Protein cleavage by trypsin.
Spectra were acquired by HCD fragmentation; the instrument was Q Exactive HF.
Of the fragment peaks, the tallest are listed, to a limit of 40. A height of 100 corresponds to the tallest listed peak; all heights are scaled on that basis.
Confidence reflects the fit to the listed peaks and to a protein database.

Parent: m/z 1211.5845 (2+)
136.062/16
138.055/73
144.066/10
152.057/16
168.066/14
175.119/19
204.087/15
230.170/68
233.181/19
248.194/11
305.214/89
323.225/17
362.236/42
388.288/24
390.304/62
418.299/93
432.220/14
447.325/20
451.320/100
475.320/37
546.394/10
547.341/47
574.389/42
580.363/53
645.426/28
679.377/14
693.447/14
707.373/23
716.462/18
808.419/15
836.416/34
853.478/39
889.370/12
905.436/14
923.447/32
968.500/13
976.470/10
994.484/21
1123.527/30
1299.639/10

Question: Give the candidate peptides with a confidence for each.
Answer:
1. [+304.2071]-IEC[+57.0215]ESAETTEDC[+57.0215]IEK[+304.2071] (prob. 99%)

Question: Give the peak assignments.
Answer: 305.214: tag ion; 390.304: a1; 418.299: b1; 451.320: y1; 547.341: b2; 580.363: y2; 679.377: a3; 693.447: y3; 707.373: b3; 808.419: a4; 836.416: b4; 853.478: y4; 905.436: b5-H2O; 923.447: b5; 968.500: y5; 976.470: b6-H2O; 994.484: b6; 1123.527: b7; 1299.639: y8